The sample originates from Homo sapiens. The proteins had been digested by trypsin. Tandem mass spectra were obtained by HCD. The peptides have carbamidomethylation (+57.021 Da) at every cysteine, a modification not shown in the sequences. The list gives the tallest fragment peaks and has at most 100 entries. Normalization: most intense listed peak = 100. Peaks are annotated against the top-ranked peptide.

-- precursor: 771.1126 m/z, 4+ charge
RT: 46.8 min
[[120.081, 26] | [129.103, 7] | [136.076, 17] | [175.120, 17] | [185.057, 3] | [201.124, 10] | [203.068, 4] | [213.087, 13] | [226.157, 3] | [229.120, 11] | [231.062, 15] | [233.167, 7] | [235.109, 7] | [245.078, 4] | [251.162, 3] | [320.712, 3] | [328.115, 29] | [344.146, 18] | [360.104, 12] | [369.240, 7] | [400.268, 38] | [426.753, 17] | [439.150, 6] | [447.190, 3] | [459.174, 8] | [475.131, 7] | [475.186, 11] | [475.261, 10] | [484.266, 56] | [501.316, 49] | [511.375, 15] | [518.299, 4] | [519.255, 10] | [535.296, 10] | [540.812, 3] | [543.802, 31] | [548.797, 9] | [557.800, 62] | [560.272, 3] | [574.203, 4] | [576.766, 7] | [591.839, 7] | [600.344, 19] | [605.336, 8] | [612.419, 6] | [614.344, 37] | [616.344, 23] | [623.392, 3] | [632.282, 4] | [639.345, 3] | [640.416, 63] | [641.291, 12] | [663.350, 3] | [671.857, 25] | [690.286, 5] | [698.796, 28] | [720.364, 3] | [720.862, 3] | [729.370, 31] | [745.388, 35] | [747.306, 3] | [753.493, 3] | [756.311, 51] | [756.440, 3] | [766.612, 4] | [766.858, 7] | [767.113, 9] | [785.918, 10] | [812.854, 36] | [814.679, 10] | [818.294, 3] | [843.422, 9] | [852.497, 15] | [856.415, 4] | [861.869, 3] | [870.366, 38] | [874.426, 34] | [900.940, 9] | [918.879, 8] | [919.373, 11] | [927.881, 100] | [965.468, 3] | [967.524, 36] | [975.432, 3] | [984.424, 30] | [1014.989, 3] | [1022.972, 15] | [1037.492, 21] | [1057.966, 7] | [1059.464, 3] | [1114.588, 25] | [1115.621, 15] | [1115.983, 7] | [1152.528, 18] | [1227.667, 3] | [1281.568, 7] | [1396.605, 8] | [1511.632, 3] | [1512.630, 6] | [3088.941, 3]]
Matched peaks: y1 = 175.120, y3 = 400.268, y4 = 501.316, y4²⁺ = 251.162, y5 = 616.344, y6 = 745.388, y7 = 874.426, y8 = 1037.492, y8²⁺ = 519.255, y9 = 1152.528, y9²⁺ = 576.766, y10 = 1281.568, y10²⁺ = 641.291, y11 = 1396.605, y11²⁺ = 698.796, y12 = 1511.632, y12²⁺ = 756.311, y13²⁺ = 812.854, y14²⁺ = 870.366, y15²⁺ = 927.881, y16²⁺ = 984.424, y17²⁺ = 1057.966, y20³⁺ = 814.679, b4 = 511.375, b5 = 640.416, b5²⁺ = 320.712, b6²⁺ = 369.240, b7 = 852.497, b7²⁺ = 426.753, b8 = 967.524, b8²⁺ = 484.266, b9 = 1114.588, b9²⁺ = 557.800, b10 = 1227.667, b10²⁺ = 614.344, b11²⁺ = 671.857, b12²⁺ = 729.370, b13²⁺ = 785.918, b14²⁺ = 843.422, b15²⁺ = 900.940, b16²⁺ = 965.468, b17²⁺ = 1022.972, y7-H2O = 856.415, y10-H2O²⁺ = 632.282, y11-NH3²⁺ = 690.286, y12-H2O²⁺ = 747.306, y15-H2O²⁺ = 918.879, y15-NH3²⁺ = 919.373, y16-H2O²⁺ = 975.432, b5-NH3 = 623.392, b8-H2O²⁺ = 475.261, b9-H2O²⁺ = 548.797, b10-H2O²⁺ = 605.336, b11-NH3²⁺ = 663.350, b12-H2O²⁺ = 720.364, b12-NH3²⁺ = 720.862, a5 = 612.419, precursor-H2O⁴⁺ = 766.612, precursor-NH3⁴⁺ = 766.858, int(LD-CO) = 201.124, int(DD-CO) = 203.068, int(PD) = 213.087, int(PK) = 226.157, int(LD) = 229.120, int(DD) = 231.062, int(DE) = 245.078, int(PDD) = 328.115, int(LDD) = 344.146, int(DDE) = 360.104, int(DDLD) = 459.174, int(DDED) = 475.131, int(PDDF) = 475.186, imm(F) = 120.081, imm(Y) = 136.076, precursor-NH3⁴⁺ isotope = 767.113, y12 isotope = 1512.630
Candidate: KRILEPDDFLDDLDDEDYEEDTPKR - secure
Modified residues: none; Elemental formula: C132H201N33O52; Precursor mass error: +3.7 ppm; Share of listed intensity explained: 89%; Neutral mass: 3080.421 Da; Order taken from the database: K1-L4, P23-K24